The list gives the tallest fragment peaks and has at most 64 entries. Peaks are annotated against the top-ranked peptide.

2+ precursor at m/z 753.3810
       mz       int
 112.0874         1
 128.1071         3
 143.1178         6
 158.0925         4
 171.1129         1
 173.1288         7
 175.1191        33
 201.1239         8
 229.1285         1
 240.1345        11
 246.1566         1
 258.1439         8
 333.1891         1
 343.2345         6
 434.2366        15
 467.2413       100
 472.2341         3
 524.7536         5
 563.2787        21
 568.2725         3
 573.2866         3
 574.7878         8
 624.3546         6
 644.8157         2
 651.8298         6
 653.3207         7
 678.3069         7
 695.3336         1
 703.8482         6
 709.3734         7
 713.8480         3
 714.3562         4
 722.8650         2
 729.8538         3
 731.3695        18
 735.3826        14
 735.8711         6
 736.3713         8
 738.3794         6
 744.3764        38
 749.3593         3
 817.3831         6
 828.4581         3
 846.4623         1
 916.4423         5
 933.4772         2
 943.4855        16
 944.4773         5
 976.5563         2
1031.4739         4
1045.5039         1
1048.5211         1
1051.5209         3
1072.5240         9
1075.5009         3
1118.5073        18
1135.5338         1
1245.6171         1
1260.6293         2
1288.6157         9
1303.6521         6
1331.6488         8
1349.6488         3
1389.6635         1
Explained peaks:
112.0874 → immonium R-NH3
143.1178 → internal-GI-CO
158.0925 → y1-NH3
171.1129 → internal-GI
173.1288 → a2
175.1191 → y1
201.1239 → b2
229.1285 → y2-NH3
240.1345 → b3-H2O
246.1566 → y2
258.1439 → b3
333.1891 → y3
434.2366 → y4
467.2413 → y8(2+)
524.7536 → y9(2+)
563.2787 → y5
568.2725 → y10(2+)
573.2866 → b6
644.8157 → y12-NH3(2+)
653.3207 → y12(2+)
678.3069 → y6
695.3336 → y13-NH3(2+)
703.8482 → y13(2+)
744.3764 → prec-H2O(2+)
817.3831 → y7-NH3
828.4581 → b8
916.4423 → y8-NH3
933.4772 → y8
943.4855 → b9
1031.4739 → y9-NH3
1072.5240 → b10
1118.5073 → y10-NH3
1135.5338 → y10
1288.6157 → y12-NH3
1303.6521 → a13
1331.6488 → b13
1389.6635 → y13-NH3
Candidates: {"VTGISDVRDETSAR": "99%"}
Precursor error: -0.5 ppm
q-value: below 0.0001
Protein match: DNA gyrase subunit A (gyrA, Q0RUP1)
Position in protein: 293-306
Order not fixed by the main ion series: V7-R8

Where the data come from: The sample originates from Frankia alni ACN14a. Recorded for this sample: strain: ACN14a. Digestion was done with trypsin. MS used: Q Exactive.